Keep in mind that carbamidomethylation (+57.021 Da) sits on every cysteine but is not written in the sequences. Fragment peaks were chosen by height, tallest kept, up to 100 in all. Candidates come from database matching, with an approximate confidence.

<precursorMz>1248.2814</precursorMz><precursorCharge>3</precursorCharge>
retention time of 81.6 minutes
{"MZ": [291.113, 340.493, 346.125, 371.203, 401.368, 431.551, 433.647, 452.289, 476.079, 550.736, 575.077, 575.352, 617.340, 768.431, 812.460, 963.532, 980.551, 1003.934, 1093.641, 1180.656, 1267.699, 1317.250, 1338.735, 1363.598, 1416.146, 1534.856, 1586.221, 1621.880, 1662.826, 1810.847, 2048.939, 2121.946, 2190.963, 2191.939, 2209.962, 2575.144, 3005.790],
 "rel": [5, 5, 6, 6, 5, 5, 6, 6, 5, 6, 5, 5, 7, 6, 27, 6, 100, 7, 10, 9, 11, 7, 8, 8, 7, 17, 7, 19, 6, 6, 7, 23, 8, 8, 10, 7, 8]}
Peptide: AATEESGTGIRSESETEDTAVSPVASSLPAPVVQQNK
Probability correct: 0.60
Measured neutral mass: 3741.822 Da
Annotated peaks:
980.551	y9
812.460	y7
2121.946	b21
1621.880	y16
1534.856	y15
1267.699	y12
1093.641	y10
1180.656	y11
1338.735	y13
2190.963	b22-18
2191.939	b22-17
963.532	y9-17
371.203	y3-18
346.125	int. EES

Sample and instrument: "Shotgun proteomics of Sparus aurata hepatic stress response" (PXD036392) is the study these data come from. Species of origin: Sparus aurata. Experimental condition: material: liver; trial: overcrowding; time: 54 days. Cleavage enzyme: trypsin. Acquisition was done on Q Exactive.